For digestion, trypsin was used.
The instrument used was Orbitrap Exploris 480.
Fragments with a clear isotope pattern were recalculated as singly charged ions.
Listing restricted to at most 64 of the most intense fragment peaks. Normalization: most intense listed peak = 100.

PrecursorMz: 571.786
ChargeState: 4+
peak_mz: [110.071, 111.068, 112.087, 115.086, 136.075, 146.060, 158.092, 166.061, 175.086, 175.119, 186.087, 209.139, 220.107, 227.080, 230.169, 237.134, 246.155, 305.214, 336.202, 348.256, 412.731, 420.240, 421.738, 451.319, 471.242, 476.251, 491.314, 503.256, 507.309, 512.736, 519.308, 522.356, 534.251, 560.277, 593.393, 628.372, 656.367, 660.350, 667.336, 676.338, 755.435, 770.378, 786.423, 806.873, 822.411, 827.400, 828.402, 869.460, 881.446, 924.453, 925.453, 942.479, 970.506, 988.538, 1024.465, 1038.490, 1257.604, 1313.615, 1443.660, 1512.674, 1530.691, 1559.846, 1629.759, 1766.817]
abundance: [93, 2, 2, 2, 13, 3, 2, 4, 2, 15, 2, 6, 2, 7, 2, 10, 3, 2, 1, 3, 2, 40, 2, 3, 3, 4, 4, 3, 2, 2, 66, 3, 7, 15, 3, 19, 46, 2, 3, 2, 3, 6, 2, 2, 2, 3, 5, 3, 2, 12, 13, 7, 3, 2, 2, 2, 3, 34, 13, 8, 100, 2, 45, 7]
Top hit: [TMTpro]-DVHVSEGSNNPGPRPMMR 99%
Mods: a TMTpro tag on the N-terminus
Intensity explained: 55%
Cleavages seen: 9 of 17
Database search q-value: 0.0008
Peak labels: 110.071 is immonium H | 112.087 is immonium R-17 | 158.092 is y1-17 | 175.119 is y1 | 209.139 is int VH-28 | 237.134 is int VH | 305.214 is cleaved tag | 336.202 is int VHV | 412.731 is b5-18^2 | 420.240 is b1 | 421.738 is b5^2 | 471.242 is y8^2 | 491.314 is a2 | 519.308 is b2 | 534.251 is y4 | 628.372 is a3 | 656.367 is b3 | 755.435 is b4 | 770.378 is y6-17 | 827.400 is y7-17 | 1038.490 is y9-17 | 1313.615 is y12 | 1512.674 is y14-17